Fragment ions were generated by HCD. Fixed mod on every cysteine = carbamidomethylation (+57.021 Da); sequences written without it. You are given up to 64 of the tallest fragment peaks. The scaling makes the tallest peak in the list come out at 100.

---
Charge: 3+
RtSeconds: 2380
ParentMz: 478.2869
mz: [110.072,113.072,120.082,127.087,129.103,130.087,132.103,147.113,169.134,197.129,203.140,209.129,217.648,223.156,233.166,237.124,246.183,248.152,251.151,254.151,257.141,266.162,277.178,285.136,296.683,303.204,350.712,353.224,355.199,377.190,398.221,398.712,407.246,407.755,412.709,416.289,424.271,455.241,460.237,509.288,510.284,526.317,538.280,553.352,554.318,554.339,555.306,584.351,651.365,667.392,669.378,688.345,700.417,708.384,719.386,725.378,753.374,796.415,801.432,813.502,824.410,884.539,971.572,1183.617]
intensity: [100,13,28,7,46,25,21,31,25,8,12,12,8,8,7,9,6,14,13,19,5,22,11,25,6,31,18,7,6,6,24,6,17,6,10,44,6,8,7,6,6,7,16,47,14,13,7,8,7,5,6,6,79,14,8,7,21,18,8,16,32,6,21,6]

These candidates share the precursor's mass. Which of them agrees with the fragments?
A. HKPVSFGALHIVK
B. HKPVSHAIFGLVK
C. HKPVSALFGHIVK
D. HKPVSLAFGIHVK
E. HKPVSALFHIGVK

E fits best. How many b and y ions match? 6 for A, 8 for B, 12 for C, 10 for D and 14 for E.

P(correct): 99%
Annotated peaks: 110.072 (immonium H); 120.082 (immonium F); 129.103 (y1-18); 130.087 (y1-17); 147.113 (y1); 169.134 (int. PV-28); 197.129 (int. PV); 223.156 (int. HI-28); 246.183 (y2); 248.152 (b2-18); 251.151 (int. HI); 257.141 (int. FH-28); 266.162 (b2); 277.178 (y5^2); 285.136 (int. FH); 303.204 (y3); 350.712 (y6^2); 355.199 (int. PVSA); 398.221 (int. LFH); 416.289 (y4); 455.241 (int. FHIG); 509.288 (b9^2); 553.352 (y5); 584.351 (y11^2); 700.417 (y6); 813.502 (y7); 884.539 (y8); 971.572 (y9)